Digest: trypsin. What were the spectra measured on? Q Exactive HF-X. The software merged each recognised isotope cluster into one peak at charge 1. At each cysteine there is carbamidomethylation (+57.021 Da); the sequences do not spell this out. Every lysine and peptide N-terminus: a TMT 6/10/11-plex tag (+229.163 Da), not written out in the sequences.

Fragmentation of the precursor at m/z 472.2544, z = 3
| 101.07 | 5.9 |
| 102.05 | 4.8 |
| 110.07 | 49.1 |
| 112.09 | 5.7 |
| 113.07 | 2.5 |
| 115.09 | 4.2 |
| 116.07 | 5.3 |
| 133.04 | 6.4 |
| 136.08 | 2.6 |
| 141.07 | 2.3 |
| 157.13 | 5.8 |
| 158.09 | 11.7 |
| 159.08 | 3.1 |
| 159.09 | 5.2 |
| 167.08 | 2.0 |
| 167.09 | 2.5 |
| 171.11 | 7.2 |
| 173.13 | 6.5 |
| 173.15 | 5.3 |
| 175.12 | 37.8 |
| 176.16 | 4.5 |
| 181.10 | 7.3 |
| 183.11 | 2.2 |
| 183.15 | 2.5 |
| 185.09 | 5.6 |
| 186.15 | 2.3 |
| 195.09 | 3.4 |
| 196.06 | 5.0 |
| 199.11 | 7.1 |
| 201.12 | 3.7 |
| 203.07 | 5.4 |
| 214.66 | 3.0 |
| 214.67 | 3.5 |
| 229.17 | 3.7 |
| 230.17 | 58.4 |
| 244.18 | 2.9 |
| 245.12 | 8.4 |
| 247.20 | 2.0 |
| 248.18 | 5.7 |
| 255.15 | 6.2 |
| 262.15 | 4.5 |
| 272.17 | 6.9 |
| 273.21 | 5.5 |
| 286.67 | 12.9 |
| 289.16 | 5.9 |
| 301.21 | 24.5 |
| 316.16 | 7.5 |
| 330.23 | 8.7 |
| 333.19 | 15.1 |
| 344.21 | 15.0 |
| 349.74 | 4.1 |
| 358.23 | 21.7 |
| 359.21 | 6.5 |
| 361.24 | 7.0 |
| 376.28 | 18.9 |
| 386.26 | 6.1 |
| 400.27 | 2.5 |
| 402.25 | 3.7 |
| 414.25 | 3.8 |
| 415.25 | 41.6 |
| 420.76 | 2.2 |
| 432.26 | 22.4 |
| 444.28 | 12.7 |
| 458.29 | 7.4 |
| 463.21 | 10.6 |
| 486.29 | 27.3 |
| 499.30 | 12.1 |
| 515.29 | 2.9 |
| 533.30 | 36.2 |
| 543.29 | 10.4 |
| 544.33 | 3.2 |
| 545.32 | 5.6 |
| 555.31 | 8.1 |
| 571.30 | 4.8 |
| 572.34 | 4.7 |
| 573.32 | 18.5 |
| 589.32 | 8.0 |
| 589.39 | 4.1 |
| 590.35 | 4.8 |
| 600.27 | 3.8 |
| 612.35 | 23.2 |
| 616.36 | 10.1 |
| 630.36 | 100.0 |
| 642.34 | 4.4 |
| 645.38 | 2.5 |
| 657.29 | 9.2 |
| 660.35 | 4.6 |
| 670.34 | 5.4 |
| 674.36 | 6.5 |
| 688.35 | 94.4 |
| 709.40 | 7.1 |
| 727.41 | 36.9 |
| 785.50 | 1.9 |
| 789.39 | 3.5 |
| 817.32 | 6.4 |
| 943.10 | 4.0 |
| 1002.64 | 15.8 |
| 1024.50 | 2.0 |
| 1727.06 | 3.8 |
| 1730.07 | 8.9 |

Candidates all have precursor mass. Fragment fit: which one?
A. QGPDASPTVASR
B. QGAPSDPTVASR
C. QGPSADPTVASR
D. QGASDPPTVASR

Best fit: D

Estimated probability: 99%
Assigned peaks:
101.07 → imm. Q
112.09 → imm. R-NH3
141.07 → int(AS-H2O)
158.09 → y1-NH3
159.08 → int(AS)
171.11 → int(VA)
173.13 → int(TV-CO)
175.12 → y1
181.10 → int(PT-H2O)
183.11 → int(TV-H2O)
199.11 → int(PT)
201.12 → int(TV)
203.07 → int(SD)
230.17 → tag ion
245.12 → y2-NH3
262.15 → y2
316.16 → y3-NH3
330.23 → a1
333.19 → y3
358.23 → b1
415.25 → b2
432.26 → y4
458.29 → a3
486.29 → b3
515.29 → y5-H2O
533.30 → y5
545.32 → a4
555.31 → b4-H2O
573.32 → b4
612.35 → y6-H2O
630.36 → y6
660.35 → a5
670.34 → b5-H2O
688.35 → b5
709.40 → y7-H2O
727.41 → y7